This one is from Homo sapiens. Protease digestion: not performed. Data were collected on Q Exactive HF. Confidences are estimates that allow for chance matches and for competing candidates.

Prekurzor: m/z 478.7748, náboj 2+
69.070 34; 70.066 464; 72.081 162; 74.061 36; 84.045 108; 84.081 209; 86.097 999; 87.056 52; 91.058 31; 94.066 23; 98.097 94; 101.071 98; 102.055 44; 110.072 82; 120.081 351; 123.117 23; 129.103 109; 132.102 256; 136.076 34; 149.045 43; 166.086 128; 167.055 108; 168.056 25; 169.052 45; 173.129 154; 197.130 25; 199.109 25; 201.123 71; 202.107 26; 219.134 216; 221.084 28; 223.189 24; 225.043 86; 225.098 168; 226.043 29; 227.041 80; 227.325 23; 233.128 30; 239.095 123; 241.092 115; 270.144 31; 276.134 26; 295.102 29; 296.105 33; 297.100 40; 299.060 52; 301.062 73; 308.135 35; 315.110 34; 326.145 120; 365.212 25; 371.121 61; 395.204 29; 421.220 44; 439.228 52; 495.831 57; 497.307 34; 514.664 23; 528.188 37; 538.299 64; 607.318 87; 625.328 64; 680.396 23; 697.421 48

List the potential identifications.
SHTLVSLSL
How sure: 99%

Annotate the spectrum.
72.08 (V immonium); 74.06 (T immonium); 86.10 (L/I immonium); 110.07 (H immonium); 132.10 (y1); 201.12 (y2-H2O); 219.13 (y2); 225.10 (b2); 308.14 (b3-H2O); 326.15 (b3); 421.22 (b4-H2O); 439.23 (b4); 538.30 (b5); 607.32 (b6-H2O); 625.33 (b6)

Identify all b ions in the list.
b2, b3, b4, b5 and b6.

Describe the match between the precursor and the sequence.
Theoretical m/z = 478.7742, thus error = +1.3 ppm.